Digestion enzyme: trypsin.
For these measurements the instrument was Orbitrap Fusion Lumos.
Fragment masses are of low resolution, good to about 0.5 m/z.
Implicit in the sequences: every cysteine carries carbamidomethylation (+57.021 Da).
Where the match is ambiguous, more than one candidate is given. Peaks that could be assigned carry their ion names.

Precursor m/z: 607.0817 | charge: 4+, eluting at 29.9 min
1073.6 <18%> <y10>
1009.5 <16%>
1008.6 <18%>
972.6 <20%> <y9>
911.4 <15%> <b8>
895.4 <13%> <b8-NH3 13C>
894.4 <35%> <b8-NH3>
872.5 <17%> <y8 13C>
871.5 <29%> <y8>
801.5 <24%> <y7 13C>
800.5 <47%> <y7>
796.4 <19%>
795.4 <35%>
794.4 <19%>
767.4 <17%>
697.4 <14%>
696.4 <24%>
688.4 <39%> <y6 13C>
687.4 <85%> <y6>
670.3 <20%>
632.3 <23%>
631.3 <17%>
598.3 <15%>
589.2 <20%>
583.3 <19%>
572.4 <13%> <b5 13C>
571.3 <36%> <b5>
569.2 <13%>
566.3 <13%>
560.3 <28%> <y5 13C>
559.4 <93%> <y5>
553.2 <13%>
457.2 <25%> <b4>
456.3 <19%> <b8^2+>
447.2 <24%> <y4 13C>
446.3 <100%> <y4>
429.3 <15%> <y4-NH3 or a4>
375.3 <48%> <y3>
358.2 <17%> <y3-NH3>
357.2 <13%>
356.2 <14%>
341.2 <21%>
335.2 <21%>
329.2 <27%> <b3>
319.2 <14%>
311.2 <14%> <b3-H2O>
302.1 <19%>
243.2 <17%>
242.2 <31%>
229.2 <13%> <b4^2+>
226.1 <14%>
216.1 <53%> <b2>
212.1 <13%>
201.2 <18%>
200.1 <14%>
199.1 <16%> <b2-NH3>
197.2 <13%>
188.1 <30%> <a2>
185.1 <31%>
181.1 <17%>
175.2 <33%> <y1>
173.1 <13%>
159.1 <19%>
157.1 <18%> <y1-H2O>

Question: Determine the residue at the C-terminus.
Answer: That is arginine (R).

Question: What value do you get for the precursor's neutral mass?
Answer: Result 2424.298 Da; calc: (m/z − 1.00728) × 4.

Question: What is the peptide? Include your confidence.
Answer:
- SQLKNPQDIEAQTTALQIASLR (prob. 0.99)